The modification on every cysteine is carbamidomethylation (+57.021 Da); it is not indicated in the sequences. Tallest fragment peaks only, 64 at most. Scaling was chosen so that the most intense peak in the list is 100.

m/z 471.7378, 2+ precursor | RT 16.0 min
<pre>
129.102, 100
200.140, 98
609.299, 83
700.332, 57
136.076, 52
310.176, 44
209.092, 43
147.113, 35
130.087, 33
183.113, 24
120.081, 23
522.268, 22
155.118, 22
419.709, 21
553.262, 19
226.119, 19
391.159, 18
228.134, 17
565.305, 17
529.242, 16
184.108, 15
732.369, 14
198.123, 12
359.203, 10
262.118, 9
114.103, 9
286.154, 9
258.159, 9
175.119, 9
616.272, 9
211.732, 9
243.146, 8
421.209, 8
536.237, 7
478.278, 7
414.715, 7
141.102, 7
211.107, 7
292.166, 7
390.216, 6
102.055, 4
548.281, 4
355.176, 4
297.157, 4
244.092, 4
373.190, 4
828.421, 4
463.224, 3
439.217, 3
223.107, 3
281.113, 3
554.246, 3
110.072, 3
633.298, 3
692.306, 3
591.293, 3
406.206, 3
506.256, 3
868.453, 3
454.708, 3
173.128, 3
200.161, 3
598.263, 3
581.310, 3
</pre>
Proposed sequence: NKFNEYK
ID confidence: confident, 99%
Chemical formula: C43H63N11O13 | Precursor mass error: +0.4 ppm | Bonds covered: 6 of 6 | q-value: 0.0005 | Protein's organism: Clostridioides difficile
Fragment matches:
mz,ion
147.113,y1 +K
310.176,y2 +Y
439.217,y3 +E
553.262,y4 +N
700.332,y5 +F
828.421,y6 +K
414.715,y6^2
243.146,b2 +NK
390.216,b3 +F
633.298,b5 +NE
129.102,y1-H2O
130.087,y1-NH3
292.166,y2-H2O
421.209,y3-H2O
536.237,y4-NH3
406.206,y6-NH3^2
226.119,b2-NH3
373.190,b3-NH3
616.272,b5-NH3
463.224,precursor-NH3^2
391.159,int. FNE
102.055,immonium E
120.081,immonium F
136.076,immonium Y

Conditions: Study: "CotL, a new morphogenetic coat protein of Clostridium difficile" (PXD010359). Sample organism: Clostridioides difficile 630. Conditions of this sample: strain: 630; material: spores; extract: total spore proteins, urea 8 M. Cleavage enzyme: trypsin. Which instrument and fragmentation? Q Exactive HF and HCD.